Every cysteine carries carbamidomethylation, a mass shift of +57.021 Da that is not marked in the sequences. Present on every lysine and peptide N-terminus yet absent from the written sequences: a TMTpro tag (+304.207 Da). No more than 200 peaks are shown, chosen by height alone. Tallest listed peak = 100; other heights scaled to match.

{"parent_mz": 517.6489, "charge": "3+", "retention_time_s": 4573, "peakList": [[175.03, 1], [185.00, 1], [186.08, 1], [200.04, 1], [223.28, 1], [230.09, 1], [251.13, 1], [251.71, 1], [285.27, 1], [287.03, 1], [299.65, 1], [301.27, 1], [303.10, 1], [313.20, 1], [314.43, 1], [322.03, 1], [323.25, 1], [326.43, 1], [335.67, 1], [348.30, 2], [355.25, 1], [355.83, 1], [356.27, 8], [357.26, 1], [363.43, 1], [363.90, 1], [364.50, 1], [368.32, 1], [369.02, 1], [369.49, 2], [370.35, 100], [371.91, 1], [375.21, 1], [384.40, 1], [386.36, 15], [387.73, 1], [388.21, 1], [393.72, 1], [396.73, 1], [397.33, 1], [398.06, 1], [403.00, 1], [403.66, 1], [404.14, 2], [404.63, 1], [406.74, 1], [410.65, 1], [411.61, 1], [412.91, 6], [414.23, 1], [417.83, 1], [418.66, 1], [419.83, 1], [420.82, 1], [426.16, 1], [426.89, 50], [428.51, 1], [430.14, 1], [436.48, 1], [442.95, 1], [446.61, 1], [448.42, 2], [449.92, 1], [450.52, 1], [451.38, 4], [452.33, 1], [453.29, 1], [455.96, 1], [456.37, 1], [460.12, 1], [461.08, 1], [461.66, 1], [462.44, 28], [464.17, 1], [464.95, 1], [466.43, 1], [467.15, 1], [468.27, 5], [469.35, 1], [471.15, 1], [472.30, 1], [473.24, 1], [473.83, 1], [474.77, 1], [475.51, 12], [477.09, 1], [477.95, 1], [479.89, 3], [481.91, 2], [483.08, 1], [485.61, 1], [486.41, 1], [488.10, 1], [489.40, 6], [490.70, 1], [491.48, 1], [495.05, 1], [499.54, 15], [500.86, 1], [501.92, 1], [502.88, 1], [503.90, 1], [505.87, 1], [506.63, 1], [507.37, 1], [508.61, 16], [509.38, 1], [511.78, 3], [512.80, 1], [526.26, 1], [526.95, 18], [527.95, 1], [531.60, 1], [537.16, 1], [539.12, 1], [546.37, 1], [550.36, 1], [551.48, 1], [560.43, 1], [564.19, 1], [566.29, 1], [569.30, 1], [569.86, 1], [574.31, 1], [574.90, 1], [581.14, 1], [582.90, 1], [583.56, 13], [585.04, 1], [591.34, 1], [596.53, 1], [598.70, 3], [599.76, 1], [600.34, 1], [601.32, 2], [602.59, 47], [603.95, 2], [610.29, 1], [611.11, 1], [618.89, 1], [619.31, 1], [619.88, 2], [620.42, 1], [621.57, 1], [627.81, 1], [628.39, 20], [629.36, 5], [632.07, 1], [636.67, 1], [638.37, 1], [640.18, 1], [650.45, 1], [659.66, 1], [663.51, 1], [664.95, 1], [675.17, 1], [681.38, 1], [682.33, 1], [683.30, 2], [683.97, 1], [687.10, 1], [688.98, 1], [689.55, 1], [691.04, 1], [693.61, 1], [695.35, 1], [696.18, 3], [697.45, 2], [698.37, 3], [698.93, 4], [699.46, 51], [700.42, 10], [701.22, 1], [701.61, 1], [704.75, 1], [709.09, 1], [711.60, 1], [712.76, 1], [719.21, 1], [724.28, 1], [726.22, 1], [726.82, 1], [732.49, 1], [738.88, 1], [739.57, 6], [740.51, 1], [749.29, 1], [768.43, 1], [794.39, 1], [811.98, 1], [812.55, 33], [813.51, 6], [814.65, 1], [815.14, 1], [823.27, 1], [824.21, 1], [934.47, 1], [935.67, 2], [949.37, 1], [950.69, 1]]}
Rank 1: LALHLAEIPNR - 99%
Modifications: only the fixed ones | Elemental formula: C64[13C]7H120N18[15N]2O18 | Intensity explained: 72% | Bond coverage: 7 of 10 | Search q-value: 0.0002
Ion assignments:
370.35 b4^2+
386.36 y3
426.89 b5^2+
462.44 b6^2+
475.51 y8^2+
489.40 b2
499.54 y4
511.78 p-H2O^3+
526.95 b7^2+
583.56 b8^2+
602.59 b3
628.39 y5
629.36 y5 isotope
699.46 y6
700.42 y6 isotope
739.57 b4
740.51 b4 isotope
812.55 y7
813.51 y7 isotope

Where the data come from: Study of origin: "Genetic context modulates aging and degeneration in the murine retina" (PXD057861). Source species: Mus musculus. The sample: material: retina; mixed conditions: nine mouse strains at 4, 12 and 18 months, both sexes, plus pooled carrier channel. The protein sample was treated with trypsin for digestion. Acquisition: CID on Orbitrap Eclipse. The fragment scans are low resolution (about ±0.5 m/z).